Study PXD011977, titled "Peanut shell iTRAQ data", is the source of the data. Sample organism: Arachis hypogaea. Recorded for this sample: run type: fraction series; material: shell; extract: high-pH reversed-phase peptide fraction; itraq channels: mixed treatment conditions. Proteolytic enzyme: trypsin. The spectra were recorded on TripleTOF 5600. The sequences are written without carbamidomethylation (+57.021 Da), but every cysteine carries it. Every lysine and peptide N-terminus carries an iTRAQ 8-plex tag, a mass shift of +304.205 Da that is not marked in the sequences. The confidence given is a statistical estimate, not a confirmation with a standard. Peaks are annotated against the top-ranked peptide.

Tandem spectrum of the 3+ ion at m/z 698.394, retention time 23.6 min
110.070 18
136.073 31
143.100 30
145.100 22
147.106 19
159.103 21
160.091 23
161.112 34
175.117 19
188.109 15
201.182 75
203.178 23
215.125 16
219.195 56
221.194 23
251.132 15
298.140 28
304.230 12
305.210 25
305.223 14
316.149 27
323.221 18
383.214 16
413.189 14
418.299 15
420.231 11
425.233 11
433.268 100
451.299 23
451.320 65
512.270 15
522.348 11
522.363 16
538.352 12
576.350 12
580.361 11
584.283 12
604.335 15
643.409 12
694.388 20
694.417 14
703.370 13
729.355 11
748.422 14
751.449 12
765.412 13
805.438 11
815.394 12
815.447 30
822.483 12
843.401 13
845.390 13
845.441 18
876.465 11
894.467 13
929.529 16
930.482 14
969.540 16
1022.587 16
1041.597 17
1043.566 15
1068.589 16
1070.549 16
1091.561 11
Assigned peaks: 451.320 -> y1+; 580.361 -> y2+; 694.417 -> y3+; 894.467 -> y5+; 433.268 -> b1+; 643.409 -> b3+; 815.447 -> b5+; 748.422 -> y4-NH3+; 876.465 -> y5-H2O+; 1068.589 -> b8-H2O+
Sequence: QPLGDLGTLEANEK
Probability correct: 0.99
Other candidates: none close
Chemical formula: C77[13C]14H153N23[15N]2O30 | Explained intensity: 22% | Backbone bonds with an ion: 7 of 13 | Order not shown by the fragments: P2-L3, G4-D5, L6-L9, E10-A11